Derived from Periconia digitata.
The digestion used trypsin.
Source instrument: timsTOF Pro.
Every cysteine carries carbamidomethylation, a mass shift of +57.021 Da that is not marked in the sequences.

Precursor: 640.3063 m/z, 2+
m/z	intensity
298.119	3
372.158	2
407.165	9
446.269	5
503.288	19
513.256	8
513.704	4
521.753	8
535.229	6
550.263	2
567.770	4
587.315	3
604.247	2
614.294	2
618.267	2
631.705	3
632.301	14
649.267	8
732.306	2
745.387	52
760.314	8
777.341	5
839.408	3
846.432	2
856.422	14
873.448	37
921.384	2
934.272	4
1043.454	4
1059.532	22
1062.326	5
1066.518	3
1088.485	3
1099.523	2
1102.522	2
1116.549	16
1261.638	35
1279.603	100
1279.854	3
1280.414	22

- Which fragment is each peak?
  b3+	407.165
y4+	446.269
y5+	503.288
y9-NH3++	521.753
b4+	535.229
y10-NH3++	550.263
b5+	649.267
y7+	745.387
b6-NH3+	760.314
b6+	777.341
y8-NH3+	856.422
y8+	873.448
b8+	921.384
y9+	1059.532
b10-NH3+	1088.485
y10-NH3+	1099.523
y10+	1116.549
precursor+	1279.603

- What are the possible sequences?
  #1 YGWQNQGSIAR, probability 99%

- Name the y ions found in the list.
  y4, y5, y7, y8, y9 and y10.